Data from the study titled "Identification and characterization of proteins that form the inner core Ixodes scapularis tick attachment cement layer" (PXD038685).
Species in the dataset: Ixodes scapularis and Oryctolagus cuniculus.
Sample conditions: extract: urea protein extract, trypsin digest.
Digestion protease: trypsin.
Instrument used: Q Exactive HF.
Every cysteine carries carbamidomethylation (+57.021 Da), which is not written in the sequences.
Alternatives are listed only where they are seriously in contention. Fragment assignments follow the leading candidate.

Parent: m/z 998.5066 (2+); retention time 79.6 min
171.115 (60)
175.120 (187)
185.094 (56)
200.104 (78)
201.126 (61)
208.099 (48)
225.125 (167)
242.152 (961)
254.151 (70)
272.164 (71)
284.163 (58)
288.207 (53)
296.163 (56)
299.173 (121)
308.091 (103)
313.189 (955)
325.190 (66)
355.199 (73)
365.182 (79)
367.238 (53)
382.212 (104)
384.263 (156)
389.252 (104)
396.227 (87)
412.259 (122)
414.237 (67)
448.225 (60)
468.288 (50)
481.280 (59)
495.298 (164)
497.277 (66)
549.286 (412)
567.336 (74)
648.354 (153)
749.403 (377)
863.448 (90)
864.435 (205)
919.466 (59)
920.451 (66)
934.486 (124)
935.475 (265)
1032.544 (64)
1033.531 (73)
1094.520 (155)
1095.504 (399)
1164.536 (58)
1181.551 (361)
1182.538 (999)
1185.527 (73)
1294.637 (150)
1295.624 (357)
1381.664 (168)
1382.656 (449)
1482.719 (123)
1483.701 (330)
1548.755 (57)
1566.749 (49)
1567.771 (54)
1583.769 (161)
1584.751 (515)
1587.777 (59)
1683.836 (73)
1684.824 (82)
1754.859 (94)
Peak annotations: 175.120 = y1, 288.207 = y2, 389.252 = y3, 549.286 = y4, 648.354 = y5, 749.403 = y6, 864.435 = y7, 935.475 = y8, 1095.504 = y9, 1182.538 = y10, 1295.624 = y11, 1382.656 = y12, 1483.701 = y13, 1584.751 = y14, 1683.836 = y15, 1754.859 = y16, 242.152 = b2, 313.189 = b3, 412.259 = b4, 1164.536 = y10-H2O, 1566.749 = y14-H2O, 225.125 = b2-NH3, 296.163 = b3-NH3, 495.298 = b5-H2O, 384.263 = a4, 171.115 = AV internal, 200.104 = QA internal, 201.126 = VT internal, 254.151 = AVT-H2O internal, 272.164 = AVT internal, 299.173 = QAV internal
Proposed sequence: LQAVTTSLSCAN[Deamidated]TVCTLR
Probability: 95%
Other candidates: none found
Mods: deamidation on N12
Monoisotopic mass: 1994.9765 Da
Precursor mass error: +11.1 ppm
Matched intensity: 73%
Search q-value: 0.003
Measured neutral mass: 1994.999 Da